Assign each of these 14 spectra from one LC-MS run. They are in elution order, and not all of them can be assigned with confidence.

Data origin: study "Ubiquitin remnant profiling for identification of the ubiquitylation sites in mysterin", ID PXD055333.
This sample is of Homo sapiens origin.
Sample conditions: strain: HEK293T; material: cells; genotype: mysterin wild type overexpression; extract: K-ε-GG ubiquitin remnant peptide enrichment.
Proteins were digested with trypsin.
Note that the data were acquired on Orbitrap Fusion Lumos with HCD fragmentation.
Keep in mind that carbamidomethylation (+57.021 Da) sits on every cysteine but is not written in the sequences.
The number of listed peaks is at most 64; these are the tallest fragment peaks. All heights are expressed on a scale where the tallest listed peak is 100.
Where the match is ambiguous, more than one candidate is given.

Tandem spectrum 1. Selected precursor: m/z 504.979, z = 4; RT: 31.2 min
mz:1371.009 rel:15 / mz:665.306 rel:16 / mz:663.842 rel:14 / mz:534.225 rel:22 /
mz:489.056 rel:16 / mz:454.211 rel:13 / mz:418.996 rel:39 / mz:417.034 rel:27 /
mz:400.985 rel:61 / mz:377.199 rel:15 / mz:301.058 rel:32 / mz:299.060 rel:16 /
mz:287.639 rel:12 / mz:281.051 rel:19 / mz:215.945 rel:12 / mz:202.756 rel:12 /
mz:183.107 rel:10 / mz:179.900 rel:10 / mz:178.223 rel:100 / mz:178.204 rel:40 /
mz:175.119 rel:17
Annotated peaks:
175.119  y1 +R
665.306  y5
454.211  y7++ +NQ
534.225  y8++ +C
Candidate: K[+114.0429]DEFSTKCNQTDHHR
Estimated confidence: about even
Runners-up: KDEFSTK[+114.0429]CNQTDHHR - less likely
Precursor neutral mass: 2015.887 Da

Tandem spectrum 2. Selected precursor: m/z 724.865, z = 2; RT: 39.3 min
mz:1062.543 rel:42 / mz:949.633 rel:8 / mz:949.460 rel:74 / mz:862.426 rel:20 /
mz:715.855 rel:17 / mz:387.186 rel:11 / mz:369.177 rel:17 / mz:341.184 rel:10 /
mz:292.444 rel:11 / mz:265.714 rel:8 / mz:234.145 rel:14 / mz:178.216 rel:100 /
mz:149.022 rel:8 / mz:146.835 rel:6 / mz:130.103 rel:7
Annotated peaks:
234.145  y2 +SK
862.426  y6
949.460  y7 +S
1062.543  y8 +L
387.186  b4
369.177  b4-H2O
715.855  p-H2O++
Candidate: EGSLLSK[+114.0429]QEESK
Estimated confidence: highly likely
Monoisotopic mass: 1447.7155 Da
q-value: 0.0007
Precursor neutral mass: 1447.715 Da
Order taken from the database: E1-L4, K7-E10, S11-K12

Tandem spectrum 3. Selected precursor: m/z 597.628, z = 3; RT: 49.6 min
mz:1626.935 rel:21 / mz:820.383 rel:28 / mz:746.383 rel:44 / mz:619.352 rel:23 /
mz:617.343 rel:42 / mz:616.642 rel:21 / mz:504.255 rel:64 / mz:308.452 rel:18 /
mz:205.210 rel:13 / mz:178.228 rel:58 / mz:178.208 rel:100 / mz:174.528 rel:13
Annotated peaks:
504.255  y5
617.343  y6 +L
746.383  y7 +E
Candidate: KDEPDAFK[+114.0429]ELGTGNR
Estimated confidence: about even
Runners-up: K[+114.0429]DEPDAFKELGTGNR - less likely
Precursor neutral mass: 1789.862 Da

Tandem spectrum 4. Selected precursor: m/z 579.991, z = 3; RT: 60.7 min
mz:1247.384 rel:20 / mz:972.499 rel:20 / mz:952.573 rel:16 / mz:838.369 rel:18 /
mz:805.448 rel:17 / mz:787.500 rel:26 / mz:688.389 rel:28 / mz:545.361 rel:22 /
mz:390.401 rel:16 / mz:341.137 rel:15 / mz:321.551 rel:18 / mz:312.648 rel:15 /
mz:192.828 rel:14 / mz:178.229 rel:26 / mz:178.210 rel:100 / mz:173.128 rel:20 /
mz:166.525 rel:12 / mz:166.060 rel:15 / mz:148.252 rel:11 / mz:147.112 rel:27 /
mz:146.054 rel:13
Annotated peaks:
147.112  y1 +K
545.361  y5
787.500  y6 +K[+114.0429]
688.389  y11++
805.448  y13++ +YA
838.369  b7
Candidate: KYAMEQSIK[+114.0429]SVLVK
Estimated confidence: highly likely
Monoisotopic mass: 1736.9495 Da
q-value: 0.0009
Precursor neutral mass: 1736.951 Da
Order taken from the database: Y2-A3, M4-S7, S10-V13

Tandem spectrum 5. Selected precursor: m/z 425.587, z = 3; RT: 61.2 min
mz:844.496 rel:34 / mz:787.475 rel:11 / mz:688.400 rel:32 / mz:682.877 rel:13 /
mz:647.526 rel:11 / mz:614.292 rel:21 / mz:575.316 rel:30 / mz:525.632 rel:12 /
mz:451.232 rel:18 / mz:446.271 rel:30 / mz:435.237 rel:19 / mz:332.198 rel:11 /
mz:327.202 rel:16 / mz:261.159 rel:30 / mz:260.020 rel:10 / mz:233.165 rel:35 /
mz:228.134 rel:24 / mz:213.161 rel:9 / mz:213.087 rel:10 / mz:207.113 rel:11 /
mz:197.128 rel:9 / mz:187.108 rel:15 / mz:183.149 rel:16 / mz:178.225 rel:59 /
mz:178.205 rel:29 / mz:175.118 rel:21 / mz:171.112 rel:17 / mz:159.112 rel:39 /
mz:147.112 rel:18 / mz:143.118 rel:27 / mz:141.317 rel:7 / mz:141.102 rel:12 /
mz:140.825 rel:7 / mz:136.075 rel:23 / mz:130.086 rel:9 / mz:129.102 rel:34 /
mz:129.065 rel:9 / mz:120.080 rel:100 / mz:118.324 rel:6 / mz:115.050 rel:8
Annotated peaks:
147.112  y1 +K
446.271  y3 +GK[+114.0429]
575.316  y4 +E
688.400  y5 +L
787.475  y6 +V
844.496  y7 +G
261.159  b2 +FL
332.198  b3 +A
129.102  y1-H2O
130.086  y1-NH3
233.165  a2
228.134  int. AVG
327.202  int. AVGV
120.080  imm. F
Candidate: FLAVGVLEGK[+114.0429]K
Estimated confidence: almost certain
Monoisotopic mass: 1273.7394 Da
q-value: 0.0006
Precursor neutral mass: 1273.739 Da
Order taken from the database: F1-L2, G9-K10

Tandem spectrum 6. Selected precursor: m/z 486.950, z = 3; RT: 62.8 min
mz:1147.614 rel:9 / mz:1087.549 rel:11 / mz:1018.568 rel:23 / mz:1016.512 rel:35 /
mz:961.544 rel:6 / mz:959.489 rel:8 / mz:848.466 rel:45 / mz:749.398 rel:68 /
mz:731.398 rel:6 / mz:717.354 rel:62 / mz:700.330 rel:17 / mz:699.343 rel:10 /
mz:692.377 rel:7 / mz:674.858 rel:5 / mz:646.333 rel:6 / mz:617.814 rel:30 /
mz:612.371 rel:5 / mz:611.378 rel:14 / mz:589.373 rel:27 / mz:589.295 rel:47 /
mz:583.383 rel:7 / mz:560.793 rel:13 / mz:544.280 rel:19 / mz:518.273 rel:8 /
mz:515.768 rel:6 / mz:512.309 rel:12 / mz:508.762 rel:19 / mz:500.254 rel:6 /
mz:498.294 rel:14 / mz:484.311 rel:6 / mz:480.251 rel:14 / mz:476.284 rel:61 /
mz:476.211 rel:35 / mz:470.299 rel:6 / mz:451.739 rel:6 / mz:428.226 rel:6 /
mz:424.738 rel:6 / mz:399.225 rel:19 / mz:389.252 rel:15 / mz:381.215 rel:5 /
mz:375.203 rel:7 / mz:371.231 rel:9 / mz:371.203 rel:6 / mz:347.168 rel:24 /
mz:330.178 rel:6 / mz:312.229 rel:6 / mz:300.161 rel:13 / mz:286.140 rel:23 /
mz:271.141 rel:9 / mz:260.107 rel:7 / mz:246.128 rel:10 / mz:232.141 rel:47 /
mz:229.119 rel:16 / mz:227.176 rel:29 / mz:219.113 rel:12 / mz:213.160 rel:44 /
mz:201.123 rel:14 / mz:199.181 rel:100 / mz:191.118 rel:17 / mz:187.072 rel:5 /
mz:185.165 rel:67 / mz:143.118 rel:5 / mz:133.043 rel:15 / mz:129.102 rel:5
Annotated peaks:
389.252  y2 +K[+114.0429]K
476.284  y3 +S
589.373  y4 +I
749.398  y5 +C
375.203  y5++
848.466  y6 +V
424.738  y6++
961.544  y7 +I
1018.568  y8 +G
1147.614  y9 +E
213.160  b2 +VL
312.229  b3 +V
498.294  b5 +EG
611.378  b6 +I
129.102  y1-H2O
185.165  a2
470.299  a5
583.383  a6
286.140  int. VEG
399.225  int. LVEG
133.043  imm. C(cam)
Candidate: VLVEGIVCISK[+114.0429]K
Estimated confidence: almost certain
Monoisotopic mass: 1457.8276 Da
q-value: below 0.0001
Precursor neutral mass: 1457.828 Da
Order taken from the database: V1-L2, K11-K12

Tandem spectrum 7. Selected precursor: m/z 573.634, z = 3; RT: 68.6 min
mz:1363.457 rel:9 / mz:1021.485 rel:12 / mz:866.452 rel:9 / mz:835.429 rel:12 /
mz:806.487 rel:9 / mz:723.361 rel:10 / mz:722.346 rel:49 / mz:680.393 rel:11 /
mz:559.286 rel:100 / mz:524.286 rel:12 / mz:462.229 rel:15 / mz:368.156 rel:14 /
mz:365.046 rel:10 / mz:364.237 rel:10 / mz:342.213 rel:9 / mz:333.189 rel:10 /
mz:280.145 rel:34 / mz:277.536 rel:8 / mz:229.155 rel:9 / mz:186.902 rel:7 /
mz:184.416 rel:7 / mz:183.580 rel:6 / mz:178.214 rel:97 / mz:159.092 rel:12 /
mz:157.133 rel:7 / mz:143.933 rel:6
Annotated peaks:
333.189  y3 +GTR
462.229  y4 +E
559.286  y5 +P
280.145  y5++
722.346  y6 +Y
835.429  y7 +I
866.452  b6-H2O
342.213  int. K[+114.0429]V
159.092  imm. W
Candidate: ENLK[+114.0429]VWIYPEGTR
Estimated confidence: highly likely
Monoisotopic mass: 1717.8788 Da
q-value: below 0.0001
Precursor neutral mass: 1717.880 Da
Order taken from the database: E1-W6, G11-R13

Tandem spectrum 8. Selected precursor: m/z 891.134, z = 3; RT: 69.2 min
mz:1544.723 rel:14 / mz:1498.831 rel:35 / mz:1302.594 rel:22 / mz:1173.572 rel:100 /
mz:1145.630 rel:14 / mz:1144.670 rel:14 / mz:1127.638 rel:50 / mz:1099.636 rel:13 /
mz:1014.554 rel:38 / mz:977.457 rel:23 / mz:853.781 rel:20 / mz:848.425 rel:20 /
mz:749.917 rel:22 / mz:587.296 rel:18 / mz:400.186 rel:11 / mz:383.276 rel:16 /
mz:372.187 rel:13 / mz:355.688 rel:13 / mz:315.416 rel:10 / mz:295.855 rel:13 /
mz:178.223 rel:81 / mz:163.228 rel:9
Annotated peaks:
848.425  y8
977.457  y9 +E
1173.572  y11 +PV
587.296  y11++
1302.594  y12 +E
383.276  b3 +ILR
1014.554  b9
1127.638  b10 +L
1498.831  b12 +K[+114.0429]E
749.917  b12++
372.187  int. K[+114.0429]E
400.186  int. AVDN
Candidate: ILRPGGCLFLK[+114.0429]EPVETAVDNNSK
Estimated confidence: highly likely
Monoisotopic mass: 2670.3799 Da
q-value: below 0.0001
Precursor neutral mass: 2670.380 Da
Order taken from the database: I1-R3, P4-F9, P13-V14, T16-K23

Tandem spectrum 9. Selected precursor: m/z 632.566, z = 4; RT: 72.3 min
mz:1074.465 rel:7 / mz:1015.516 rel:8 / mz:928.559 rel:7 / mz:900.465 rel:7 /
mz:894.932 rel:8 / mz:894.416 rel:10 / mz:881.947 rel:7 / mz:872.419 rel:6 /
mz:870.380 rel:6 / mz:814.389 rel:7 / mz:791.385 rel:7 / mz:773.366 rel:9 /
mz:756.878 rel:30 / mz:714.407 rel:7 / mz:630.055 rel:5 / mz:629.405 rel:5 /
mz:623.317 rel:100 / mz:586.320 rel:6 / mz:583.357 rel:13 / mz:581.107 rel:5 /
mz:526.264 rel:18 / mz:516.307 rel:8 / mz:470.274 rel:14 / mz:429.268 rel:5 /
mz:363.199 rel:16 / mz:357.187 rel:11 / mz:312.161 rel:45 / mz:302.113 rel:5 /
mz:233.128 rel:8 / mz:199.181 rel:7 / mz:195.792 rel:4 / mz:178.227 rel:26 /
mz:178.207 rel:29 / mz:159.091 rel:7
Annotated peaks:
363.199  y3 +TSR
526.264  y4 +Y
623.317  y5 +P
312.161  y5++
756.878  y13++
814.389  y14++ +D
357.187  b2 +NK[+114.0429]
470.274  b3 +L
583.357  b4 +I
714.407  b5 +M
900.465  b6 +W
1015.516  b7 +D
894.932  b14-NH3++
302.113  int. WD
159.091  imm. W
Candidate: NK[+114.0429]LIMWDPDRYGTTVPYTSR
Estimated confidence: highly likely
Monoisotopic mass: 2526.2325 Da
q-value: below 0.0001
Precursor neutral mass: 2526.235 Da
Order taken from the database: N1-K2, P8-V15, T18-R20

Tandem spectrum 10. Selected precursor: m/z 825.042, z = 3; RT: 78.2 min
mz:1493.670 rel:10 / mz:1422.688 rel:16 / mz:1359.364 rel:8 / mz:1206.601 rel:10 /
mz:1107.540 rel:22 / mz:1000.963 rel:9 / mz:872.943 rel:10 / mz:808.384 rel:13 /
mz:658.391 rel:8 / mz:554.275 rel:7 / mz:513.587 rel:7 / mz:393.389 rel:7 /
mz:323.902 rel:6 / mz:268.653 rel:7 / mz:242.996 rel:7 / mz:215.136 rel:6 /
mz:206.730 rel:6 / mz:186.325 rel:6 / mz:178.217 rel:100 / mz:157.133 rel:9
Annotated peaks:
808.384  y6
1107.540  y8 +GK[+114.0429]
554.275  y8++
1206.601  y9 +V
1422.688  y11 +SE
157.133  a2
Candidate: ALECFCQAASEVGK[+114.0429]EEFLDR
Estimated confidence: about even
Precursor neutral mass: 2472.104 Da

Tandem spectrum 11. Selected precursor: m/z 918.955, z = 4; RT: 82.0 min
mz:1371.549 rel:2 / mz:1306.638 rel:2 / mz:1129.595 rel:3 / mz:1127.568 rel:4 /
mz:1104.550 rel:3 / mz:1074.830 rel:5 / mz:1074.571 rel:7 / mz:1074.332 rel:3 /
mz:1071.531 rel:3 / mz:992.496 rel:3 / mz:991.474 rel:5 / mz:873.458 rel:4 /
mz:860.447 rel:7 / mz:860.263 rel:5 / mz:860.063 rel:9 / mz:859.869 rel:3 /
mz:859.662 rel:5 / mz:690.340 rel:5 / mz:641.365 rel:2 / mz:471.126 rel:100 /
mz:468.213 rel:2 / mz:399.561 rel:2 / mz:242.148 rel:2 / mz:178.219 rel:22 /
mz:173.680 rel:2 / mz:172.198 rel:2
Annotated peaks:
690.340  y7
860.447  y9 +GL
991.474  y10 +M
1104.550  y11 +I
242.148  b2 +QL
468.213  b4-NH3
Candidate: QLQDMQDVGKVDAAWEPSK[+114.0429]NTLIMGLGTQGAEK
Estimated confidence: less likely
Runners-up: QLQDMQDVGK[+114.0429]VDAAWEPSKNTLIMGLGTQGAEK - less likely
Precursor neutral mass: 3671.791 Da

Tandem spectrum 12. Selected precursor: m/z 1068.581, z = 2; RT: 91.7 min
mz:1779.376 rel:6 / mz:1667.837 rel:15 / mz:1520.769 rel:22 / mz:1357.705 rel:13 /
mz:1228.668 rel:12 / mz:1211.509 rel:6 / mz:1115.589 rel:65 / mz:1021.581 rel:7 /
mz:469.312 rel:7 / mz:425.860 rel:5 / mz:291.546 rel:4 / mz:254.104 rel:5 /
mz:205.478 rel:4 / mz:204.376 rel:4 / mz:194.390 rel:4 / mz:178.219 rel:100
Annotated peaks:
1115.589  y10
1228.668  y11 +L
1357.705  y12 +E
1520.769  y13 +Y
1667.837  y14 +F
469.312  b3 +LLK[+114.0429]
1021.581  b7
Candidate: LLK[+114.0429]FYELPALSAEIVCR
Estimated confidence: highly likely
Monoisotopic mass: 2135.1449 Da
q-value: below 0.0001
Precursor neutral mass: 2135.147 Da
Order taken from the database: L1-K3, P8-R17

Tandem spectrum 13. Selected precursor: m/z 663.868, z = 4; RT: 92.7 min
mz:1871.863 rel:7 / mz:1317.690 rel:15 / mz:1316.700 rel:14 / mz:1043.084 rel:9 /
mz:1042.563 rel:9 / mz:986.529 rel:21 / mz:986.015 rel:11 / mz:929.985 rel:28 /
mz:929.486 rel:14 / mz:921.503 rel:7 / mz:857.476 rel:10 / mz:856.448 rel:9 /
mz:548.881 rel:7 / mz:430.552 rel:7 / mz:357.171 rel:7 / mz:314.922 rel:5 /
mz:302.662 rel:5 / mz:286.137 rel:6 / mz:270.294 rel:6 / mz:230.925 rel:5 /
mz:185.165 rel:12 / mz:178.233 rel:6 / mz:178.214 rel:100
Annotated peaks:
857.476  y6
1316.700  y10
929.486  y15++
986.015  y16++ +I
1042.563  y17++ +I
986.529  y7-H2O
185.165  a2
286.137  int. ADV
929.985  y15++ iso1
Candidate: VLADVAIIFSGLHPTNFPIEK[+114.0429]TR
Estimated confidence: about even
Precursor neutral mass: 2651.443 Da

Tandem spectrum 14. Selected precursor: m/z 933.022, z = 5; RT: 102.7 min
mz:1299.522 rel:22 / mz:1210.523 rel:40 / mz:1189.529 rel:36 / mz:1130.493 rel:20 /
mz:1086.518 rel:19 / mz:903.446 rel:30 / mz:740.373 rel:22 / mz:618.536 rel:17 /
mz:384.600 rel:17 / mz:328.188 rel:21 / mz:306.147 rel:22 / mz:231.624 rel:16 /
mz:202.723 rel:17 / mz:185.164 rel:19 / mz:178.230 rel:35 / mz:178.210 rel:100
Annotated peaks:
740.373  y5
903.446  y6 +Y
1210.523  y28+++
328.188  b3 +VLD
185.164  a2
306.147  int. SFA
Candidate: VLDVSNSFAVPFDEDDKDDSVWFLDHDYLENMYGM[+15.9949]FK[+114.0429]K
Estimated confidence: about even
Precursor neutral mass: 4660.074 Da